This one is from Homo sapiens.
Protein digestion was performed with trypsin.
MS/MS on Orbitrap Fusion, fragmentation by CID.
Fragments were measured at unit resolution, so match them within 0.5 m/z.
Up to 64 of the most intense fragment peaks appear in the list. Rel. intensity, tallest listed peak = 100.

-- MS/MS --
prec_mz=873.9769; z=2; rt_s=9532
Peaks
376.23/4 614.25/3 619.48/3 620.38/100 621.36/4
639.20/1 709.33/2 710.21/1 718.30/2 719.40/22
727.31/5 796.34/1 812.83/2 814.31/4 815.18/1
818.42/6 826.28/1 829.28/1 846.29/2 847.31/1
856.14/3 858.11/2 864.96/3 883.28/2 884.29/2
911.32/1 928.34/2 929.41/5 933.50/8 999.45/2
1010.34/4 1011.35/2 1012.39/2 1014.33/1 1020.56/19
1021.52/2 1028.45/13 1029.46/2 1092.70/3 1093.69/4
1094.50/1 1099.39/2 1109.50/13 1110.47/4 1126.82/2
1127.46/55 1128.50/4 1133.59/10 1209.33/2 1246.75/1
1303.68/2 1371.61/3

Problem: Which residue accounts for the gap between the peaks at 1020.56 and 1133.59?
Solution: Taking the difference yields 113.03, in agreement with leucine or isoleucine (L/I), residue mass 113.08.

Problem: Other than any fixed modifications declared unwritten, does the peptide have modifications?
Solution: Yes, namely a TMT 6/10/11-plex tag on K14.

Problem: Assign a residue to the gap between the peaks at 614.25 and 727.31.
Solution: Here the gap is 113.06, a match for leucine or isoleucine (L/I) with its residue mass of 113.08.

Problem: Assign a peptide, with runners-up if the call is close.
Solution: AQDEGLLSDVVPFK(tmt) [0.99]

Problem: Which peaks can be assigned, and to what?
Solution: {"620.38": "y3", "1127.46": "b11", "719.40": "y4", "1020.56": "y7", "1028.45": "b10", "1109.50": "b11-H2O", "1133.59": "y8", "933.50": "y6", "818.42": "y5", "929.41": "b9", "727.31": "b7", "1128.50": "b11+i", "1010.34": "b10-H2O", "376.23": "y1", "814.31": "b8", "621.36": "y3+i", "614.25": "b6", "1371.61": "b13", "864.96": "precursor-H2O²⁺", "1303.68": "y10", "1021.52": "y7+i", "1029.46": "b10+i", "815.18": "b8+i"}

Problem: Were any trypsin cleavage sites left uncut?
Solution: No site was missed.